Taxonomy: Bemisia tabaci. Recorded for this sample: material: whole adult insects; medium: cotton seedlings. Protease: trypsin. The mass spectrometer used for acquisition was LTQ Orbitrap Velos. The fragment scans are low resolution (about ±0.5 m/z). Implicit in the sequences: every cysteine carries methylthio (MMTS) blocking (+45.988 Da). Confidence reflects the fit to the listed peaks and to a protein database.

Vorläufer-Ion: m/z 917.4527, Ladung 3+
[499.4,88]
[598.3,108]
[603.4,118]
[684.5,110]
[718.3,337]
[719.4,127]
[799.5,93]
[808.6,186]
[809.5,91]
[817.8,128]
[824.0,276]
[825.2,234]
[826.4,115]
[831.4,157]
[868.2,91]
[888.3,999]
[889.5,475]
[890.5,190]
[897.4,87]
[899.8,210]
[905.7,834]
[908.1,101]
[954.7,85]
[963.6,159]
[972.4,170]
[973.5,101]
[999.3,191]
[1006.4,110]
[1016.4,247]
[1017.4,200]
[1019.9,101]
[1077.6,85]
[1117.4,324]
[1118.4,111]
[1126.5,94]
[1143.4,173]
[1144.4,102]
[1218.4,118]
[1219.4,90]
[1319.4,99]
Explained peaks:
* 888.3 = y8
* 889.5 = y8+i
* 718.3 = y6
* 1117.4 = y10
* 1016.4 = y9
* 1017.4 = y9+i
* 999.3 = y9-NH3
* 972.4 = b9
* 963.6 = y18²⁺
* 831.4 = y7
* 817.8 = y15²⁺ or b16²⁺
* 719.4 = y6+i
* 603.4 = y5
* 1218.4 = y11
* 1118.4 = y10+i
* 598.3 = b6
* 973.5 = b9+i
* 1019.9 = y19²⁺
* 1319.4 = y12
* 1126.5 = y21²⁺
* 868.2 = b17²⁺
* 1219.4 = y11+i
Proposed sequence: VDKGVVNLFGSEGETTTQGLDDLAER (confidence 99%)
PTMs: none; Molecular formula: C116H188N32O45; Monoisotopic mass: 2749.3406 Da; Error: -1.6 ppm; Matched intensity: 59%; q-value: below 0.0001; Measured neutral mass: 2749.336 Da; Residues the ladder does not order: V1-V5, G10-E14, D22-R26